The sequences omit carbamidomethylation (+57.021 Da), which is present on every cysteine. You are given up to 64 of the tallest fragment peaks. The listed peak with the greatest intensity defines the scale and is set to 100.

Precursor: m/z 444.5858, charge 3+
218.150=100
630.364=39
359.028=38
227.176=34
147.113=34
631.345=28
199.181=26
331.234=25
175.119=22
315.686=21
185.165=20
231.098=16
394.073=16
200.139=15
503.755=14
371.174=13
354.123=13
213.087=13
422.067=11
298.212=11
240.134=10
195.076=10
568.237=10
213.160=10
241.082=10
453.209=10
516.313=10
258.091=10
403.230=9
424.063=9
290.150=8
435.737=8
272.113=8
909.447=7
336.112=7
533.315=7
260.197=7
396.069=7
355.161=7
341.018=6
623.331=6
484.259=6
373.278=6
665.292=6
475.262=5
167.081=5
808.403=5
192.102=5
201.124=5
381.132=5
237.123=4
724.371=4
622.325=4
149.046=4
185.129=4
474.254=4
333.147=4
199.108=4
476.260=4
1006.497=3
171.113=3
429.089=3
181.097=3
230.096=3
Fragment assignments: 147.113: y1, 185.165: a2, 213.160: b2, 503.755: y9(2+), 808.403: y7, 909.447: y8, 1006.497: y9
Peptide: LVLPTEESTSKK
Match probability: 0.90
Formula: C58H102N14O21
Precursor error: +0.9 ppm
Intensity explained: 12%
Measured neutral mass: 1330.736 Da

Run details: Sample from Rattus norvegicus. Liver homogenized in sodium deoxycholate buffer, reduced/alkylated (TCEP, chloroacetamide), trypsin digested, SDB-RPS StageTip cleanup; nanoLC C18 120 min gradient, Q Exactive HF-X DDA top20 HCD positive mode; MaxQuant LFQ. The sample: strain: Sprague-Dawley; material: liver; treatment: disulfiram; dose: 100 mg/kg body weight; medium: standard diet; time: 12 weeks. Enzymatic digestion was performed using trypsin. Ions fragmented via HCD.